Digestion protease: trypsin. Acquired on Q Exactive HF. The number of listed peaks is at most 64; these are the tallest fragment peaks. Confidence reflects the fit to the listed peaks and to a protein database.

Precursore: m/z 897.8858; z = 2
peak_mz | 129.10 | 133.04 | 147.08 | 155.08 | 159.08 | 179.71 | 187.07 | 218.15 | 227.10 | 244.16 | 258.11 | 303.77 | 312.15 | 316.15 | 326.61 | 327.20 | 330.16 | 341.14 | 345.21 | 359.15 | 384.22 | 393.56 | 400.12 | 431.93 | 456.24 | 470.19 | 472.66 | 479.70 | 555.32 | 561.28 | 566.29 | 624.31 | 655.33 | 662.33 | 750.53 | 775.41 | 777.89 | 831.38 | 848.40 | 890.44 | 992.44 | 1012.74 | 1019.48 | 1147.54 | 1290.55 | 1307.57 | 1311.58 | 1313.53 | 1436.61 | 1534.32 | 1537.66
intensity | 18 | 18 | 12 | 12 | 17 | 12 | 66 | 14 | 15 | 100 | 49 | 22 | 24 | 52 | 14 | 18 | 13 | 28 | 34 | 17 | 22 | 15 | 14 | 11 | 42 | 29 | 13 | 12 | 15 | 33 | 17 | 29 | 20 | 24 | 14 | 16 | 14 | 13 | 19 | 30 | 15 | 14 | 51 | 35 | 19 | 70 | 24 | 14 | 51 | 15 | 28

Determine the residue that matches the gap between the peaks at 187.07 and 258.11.
The match is alanine (A): gap 71.04, residue mass 71.04.

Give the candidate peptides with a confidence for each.
1. DAATEC(cam)QEDLTSETPK - 99%

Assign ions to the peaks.
244.16 y2
345.21 y3
561.28 y5
662.33 y6
775.41 y7
890.44 y8
1019.48 y9
1147.54 y10
1307.57 y11
1436.61 y12
1537.66 y13
187.07 b2
258.11 b3
359.15 b4
129.10 y1-H2O
327.20 y3-H2O
456.24 y4-H2O
1290.55 y11-NH3
341.14 b4-H2O
470.19 b5-H2O
159.08 a2
312.15 internal DLT-H2O
330.16 internal DLT
133.04 imm. C(cam)

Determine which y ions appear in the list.
y2, y3, y5, y6, y7, y8, y9, y10, y11, y12 and y13.

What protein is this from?
Uncharacterized protein LOC116287253 isoform X1 (LOC116287253, A0A6P8H2A9, Actinia tenebrosa), residues 3096 to 3111.